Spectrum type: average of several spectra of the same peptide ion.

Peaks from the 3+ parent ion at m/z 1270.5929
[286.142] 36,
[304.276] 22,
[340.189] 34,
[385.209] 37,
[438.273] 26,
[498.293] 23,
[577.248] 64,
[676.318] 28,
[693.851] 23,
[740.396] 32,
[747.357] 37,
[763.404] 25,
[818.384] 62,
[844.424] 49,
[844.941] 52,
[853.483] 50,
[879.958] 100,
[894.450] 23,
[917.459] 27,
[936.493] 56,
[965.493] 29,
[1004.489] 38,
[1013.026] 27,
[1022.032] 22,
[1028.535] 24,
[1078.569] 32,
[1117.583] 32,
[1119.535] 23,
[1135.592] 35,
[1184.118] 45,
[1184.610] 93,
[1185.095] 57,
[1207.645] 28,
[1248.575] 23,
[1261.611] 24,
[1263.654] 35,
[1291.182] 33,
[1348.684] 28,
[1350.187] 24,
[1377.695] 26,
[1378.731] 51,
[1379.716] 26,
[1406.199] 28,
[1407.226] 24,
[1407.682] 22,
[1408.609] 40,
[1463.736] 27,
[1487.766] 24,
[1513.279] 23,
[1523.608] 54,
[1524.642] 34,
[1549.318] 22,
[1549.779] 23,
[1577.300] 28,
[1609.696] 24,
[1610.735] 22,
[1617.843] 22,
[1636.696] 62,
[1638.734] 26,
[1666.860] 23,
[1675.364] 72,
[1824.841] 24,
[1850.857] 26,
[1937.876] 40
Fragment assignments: y7 763.404, y8 894.450, y9 965.493, y10 1078.569, y11 1135.592, y13 1263.654, y11-H2O 1117.583
ID: E[Glu->pyro-Glu]AQAAQWELNYVALDGNIGC[Carbamidomethyl]M[Oxidation]VN[Deamidated]GAGLAMGTMDIVK
Confidence in the match: 30%
Lower-ranked matches: E[Glu->pyro-Glu]AQAAQWELN[Deamidated]YVALDGNIGC[Carbamidomethyl]M[Oxidation]VNGAGLAMGTMDIVK (prob. 20%); E[Glu->pyro-Glu]AQAAQWELNYVALDGN[Deamidated]IGC[Carbamidomethyl]M[Oxidation]VNGAGLAMGTMDIVK (prob. 10%)
Positional isomers that this scan does not fully resolve.

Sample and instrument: The sample was sourced from Escherichia coli. The experiment used HCD for fragmentation.